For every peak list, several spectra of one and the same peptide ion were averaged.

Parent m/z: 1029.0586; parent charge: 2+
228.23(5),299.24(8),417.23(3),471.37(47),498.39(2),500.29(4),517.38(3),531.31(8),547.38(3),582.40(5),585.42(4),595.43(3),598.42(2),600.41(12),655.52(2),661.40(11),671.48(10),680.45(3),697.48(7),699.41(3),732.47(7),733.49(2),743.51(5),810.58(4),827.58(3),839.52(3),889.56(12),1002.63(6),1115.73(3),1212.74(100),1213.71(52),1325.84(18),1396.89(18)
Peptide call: NTFANLAIPLLSMAEPVGAK
Reliability: fairly high
PTMs: none | Elemental formula: C93H153N23O27S | Monoisotopic mass: 2056.1027 Da | Explained intensity: 84% | Residues the ladder does not order: N1-L6, S12-M13, P16-K20
What each peak is: b4-NH3 (417.23); y5 (471.37); b5-NH3 (531.31); y6-H2O (582.40); y6 (600.41); b6 (661.40); y7 (671.48); b7 (732.47); b7 isotope (733.49); b8-H2O (827.58); y9 (889.56); y10 (1002.63); y11 (1115.73); y12 (1212.74); y12 isotope (1213.71); y13 (1325.84); y14 (1396.89)

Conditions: Taxon: Zea mays. Acquired with HCD fragmentation. Fragment tolerance: 0.5 m/z.